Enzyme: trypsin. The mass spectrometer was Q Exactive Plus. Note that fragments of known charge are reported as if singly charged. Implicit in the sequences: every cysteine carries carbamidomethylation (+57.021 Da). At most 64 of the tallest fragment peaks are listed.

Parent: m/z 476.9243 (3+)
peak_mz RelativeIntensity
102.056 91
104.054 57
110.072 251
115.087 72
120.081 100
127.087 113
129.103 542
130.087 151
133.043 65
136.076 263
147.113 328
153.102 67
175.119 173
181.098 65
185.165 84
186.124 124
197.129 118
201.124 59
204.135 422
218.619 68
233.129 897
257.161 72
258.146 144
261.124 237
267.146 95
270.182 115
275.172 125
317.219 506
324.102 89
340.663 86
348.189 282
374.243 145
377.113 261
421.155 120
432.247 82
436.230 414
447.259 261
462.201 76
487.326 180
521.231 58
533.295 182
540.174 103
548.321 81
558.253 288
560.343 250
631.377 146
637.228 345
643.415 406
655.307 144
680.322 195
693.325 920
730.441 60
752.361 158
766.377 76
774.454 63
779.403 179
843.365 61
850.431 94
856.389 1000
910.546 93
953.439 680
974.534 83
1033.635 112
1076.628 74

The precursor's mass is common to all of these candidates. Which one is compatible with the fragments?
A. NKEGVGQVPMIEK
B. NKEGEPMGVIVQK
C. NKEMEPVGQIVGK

(B)

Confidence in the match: 0.99
Fragment annotation:
m/z 147.113: y1 +K
m/z 275.172: y2 +Q
m/z 374.243: y3 +V
m/z 487.326: y4 +I
m/z 643.415: y6 +GV
m/z 774.454: y7 +M
m/z 558.253: b5
m/z 655.307: b6 +P
m/z 843.365: b8 +MG
m/z 129.103: y1-H2O
m/z 130.087: y1-NH3
m/z 257.161: y2-H2O
m/z 258.146: y2-NH3
m/z 102.056: E immonium
m/z 104.054: M immonium